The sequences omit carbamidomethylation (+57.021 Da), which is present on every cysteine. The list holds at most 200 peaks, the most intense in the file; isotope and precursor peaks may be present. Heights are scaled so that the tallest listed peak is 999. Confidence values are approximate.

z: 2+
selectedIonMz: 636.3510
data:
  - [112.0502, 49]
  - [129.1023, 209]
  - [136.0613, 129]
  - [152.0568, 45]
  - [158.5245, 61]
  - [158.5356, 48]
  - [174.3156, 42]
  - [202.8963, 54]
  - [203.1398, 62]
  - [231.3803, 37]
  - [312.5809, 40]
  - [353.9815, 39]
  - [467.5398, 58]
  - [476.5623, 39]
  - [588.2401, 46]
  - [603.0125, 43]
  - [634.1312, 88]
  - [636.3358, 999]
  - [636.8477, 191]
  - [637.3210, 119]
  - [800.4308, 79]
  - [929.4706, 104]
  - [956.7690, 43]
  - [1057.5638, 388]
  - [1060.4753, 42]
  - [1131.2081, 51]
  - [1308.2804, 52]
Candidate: TLKEQGTPEIR, probability 90%
Mods: none | Calculated monoisotopic mass: 1270.6881 Da | Precursor error: -0.5 ppm | Intensity explained: 18% | Backbone bonds with an ion: 3 of 10 | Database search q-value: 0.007 | Organism: Escherichia coli | Observed mass: 1270.687 Da | Order taken from the database: T1-L2, Q5-R11
Peak annotations: [(800.4308, "y7"), (929.4706, "y8"), (1057.5638, "y9")]

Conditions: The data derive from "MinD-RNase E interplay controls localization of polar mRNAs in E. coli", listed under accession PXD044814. Species sampled: Escherichia coli. Enzyme used for proteolysis: trypsin. Data acquired on Q Exactive Plus. The software merged each recognised isotope cluster into one peak at charge 1.